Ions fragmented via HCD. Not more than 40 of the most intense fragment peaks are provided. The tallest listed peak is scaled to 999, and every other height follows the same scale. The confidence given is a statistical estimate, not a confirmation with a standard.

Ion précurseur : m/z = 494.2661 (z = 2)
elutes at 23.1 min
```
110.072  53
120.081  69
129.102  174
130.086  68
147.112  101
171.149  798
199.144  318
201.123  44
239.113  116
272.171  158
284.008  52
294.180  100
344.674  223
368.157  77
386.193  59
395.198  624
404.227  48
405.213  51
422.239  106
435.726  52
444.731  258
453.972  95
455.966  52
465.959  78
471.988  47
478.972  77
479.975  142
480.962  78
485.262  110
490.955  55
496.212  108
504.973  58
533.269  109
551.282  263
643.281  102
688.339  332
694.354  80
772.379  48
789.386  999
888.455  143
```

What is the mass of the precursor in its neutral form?
986.518 Da, where the mass equals 2 times (m/z − 1.00728).

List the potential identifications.
1) VVTHEQFK, 0.99

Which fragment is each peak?
mz,ion
110.072,imm. H
120.081,imm. F
129.102,y1-H2O
130.086,y1-NH3
147.112,y1
171.149,a2
199.144,b2
201.123,VT internal
239.113,TH internal
294.180,y2
344.674,y5++
368.157,THE internal
386.193,y6-H2O++
395.198,y6++
404.227,y3-H2O
405.213,y3-NH3
422.239,y3
435.726,y7-H2O++
444.731,y7++
485.262,parent-H2O++
496.212,THEQ internal
533.269,y4-H2O
551.282,y4
688.339,y5
694.354,b6
789.386,y6
888.455,y7

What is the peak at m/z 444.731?
The ion y7++ accounts for m/z 444.731: the last 7 residues (VTHEQFK), charge 2+.

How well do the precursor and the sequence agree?
The m/z should be 494.2665 in theory, so the error is -0.9 ppm.

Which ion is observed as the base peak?
The ion observed at m/z 789.386 is y6. It represents the last 6 residues (THEQFK), charge 1+.